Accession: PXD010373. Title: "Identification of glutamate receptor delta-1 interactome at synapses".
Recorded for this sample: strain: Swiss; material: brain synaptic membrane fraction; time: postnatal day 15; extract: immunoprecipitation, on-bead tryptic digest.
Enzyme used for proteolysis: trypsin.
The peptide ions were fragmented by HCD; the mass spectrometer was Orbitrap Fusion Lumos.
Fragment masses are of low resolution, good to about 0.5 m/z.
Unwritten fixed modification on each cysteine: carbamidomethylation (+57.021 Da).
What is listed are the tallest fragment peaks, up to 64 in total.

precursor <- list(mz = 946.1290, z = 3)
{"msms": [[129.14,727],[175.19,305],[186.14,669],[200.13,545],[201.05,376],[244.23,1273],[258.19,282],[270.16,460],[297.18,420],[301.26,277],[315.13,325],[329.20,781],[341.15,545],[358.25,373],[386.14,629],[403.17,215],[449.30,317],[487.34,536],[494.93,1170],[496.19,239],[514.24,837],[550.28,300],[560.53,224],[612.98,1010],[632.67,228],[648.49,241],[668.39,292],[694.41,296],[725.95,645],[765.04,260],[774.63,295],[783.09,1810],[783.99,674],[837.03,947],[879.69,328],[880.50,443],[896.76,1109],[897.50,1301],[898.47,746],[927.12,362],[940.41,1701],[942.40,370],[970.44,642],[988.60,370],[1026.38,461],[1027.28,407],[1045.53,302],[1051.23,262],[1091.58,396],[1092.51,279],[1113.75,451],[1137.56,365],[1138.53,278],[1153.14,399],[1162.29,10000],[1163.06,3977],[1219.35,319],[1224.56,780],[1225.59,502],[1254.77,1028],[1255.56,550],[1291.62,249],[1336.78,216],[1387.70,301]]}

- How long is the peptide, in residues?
  It contains 27 residues.

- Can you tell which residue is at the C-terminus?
  Residue: arginine (R).

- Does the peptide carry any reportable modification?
  No, none.

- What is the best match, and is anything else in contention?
  * GAAEGKPSSLFPEDSFIDSGEIDVGRR (99%)

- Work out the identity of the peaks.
  1162.29 [y21²⁺] | 783.09 [y14²⁺] | 940.41 [p-H2O³⁺] | 897.50 [y25-H2O³⁺] | 244.23 [y4²⁺] | 494.93 [y9²⁺] | 896.76 [y16²⁺] | 1254.77 [y23²⁺] | 837.03 [y23³⁺] | 514.24 [b6] | 329.20 [b4] | 129.14 [b2] | 725.95 [y13²⁺] | 386.14 [b5] | 200.13 [b3] | 487.34 [y4] | 1113.75 [y20²⁺] | 880.50 [b10-H2O] | 988.60 [y9] | 175.19 [y1] | 1045.53 [b11] | 496.19 [b6-H2O]

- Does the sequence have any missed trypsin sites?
  The chain stayed uncut after R26, which makes 1.